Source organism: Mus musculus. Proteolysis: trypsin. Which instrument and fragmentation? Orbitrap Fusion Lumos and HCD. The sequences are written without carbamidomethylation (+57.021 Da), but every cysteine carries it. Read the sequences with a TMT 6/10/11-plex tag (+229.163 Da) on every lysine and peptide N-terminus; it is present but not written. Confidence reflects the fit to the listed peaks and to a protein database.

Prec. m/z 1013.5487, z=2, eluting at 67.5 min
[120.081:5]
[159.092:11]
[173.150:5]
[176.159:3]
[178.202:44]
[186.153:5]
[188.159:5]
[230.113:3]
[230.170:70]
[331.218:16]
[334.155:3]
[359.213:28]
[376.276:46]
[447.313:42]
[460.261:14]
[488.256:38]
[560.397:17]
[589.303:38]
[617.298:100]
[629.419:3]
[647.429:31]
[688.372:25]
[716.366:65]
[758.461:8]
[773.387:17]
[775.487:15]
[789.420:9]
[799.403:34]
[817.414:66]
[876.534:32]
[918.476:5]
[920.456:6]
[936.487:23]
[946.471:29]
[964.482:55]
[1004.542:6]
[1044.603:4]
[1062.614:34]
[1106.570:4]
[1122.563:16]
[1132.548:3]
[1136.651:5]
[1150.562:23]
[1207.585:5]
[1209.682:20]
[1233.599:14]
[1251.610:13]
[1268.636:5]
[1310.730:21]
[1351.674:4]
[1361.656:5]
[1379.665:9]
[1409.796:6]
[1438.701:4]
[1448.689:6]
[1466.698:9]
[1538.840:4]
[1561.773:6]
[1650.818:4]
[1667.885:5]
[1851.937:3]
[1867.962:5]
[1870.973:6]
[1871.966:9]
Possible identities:
1. EEEVTFWTQSLAK (confidence 0.99)
Matched intensity: 89%; Backbone bonds with an ion: 12 of 12; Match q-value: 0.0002; Residues whose order the peaks leave open: none
Peak identities: 376.276 (y_1), 447.313 (y_2), 560.397 (y_3), 647.429 (y_4), 775.487 (y_5), 876.534 (y_6), 1062.614 (y_7), 1209.682 (y_8), 1310.730 (y_9), 1409.796 (y_10), 1538.840 (y_11), 1667.885 (y_12), 359.213 (b_1), 488.256 (b_2), 617.298 (b_3), 716.366 (b_4), 817.414 (b_5), 964.482 (b_6), 1150.562 (b_7), 1251.610 (b_8), 1379.665 (b_9), 1466.698 (b_10), 1650.818 (b_12), 629.419 (y_4-H2O), 758.461 (y_5-NH3), 1044.603 (y_7-H2O), 799.403 (b_5-H2O), 946.471 (b_6-H2O), 1132.548 (b_7-H2O), 1233.599 (b_8-H2O), 1361.656 (b_9-H2O), 1448.689 (b_10-H2O), 1561.773 (b_11-H2O), 331.218 (a_1), 460.261 (a_2), 589.303 (a_3), 688.372 (a_4), 789.420 (a_5), 936.487 (a_6), 1122.563 (a_7), 1351.674 (a_9), 1438.701 (a_10), 1004.542 (precursor-H2O++), 230.113 (internal-TQ), 334.155 (internal-FW), 120.081 (immonium F), 159.092 (immonium W), 230.170 (tag ion)